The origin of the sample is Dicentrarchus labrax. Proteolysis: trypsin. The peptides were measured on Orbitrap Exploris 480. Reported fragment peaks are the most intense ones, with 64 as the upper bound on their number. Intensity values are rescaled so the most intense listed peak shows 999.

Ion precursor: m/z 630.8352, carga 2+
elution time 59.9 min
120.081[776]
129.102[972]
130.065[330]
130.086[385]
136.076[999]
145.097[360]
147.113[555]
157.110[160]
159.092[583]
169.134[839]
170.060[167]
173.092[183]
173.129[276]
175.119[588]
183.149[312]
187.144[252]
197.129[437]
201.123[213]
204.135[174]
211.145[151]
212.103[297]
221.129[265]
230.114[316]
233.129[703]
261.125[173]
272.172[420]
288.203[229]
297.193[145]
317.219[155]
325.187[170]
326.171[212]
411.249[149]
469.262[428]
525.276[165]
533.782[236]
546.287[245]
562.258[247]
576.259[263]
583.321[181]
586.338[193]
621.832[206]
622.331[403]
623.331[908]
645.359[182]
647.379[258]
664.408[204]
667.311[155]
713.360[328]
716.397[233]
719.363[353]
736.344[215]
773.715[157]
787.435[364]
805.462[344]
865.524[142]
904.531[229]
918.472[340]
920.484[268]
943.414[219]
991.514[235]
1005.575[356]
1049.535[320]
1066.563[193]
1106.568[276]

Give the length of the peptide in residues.
It has 14 residues.

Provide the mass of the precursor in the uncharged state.
Multiplying (m/z − 1.00728) by 2 gives a neutral mass of 1259.656 Da.

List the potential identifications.
GATIMAAVGDAVGK
Chance of being right: 99%

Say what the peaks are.
y1-H2O 129.102; y1-NH3 130.086; y1 147.113; y2 204.135; b3-H2O 212.103; b3 230.114; b4-H2O 325.187; y6 546.287; precursor-H2O 2+ 621.832; y7 645.359; y8 716.397; y9 787.435; y10 918.472

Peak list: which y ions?
y1, y2, y6, y7, y8, y9 and y10.

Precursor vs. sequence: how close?
A theoretical m/z of 630.8345 puts the error at +1.2 ppm.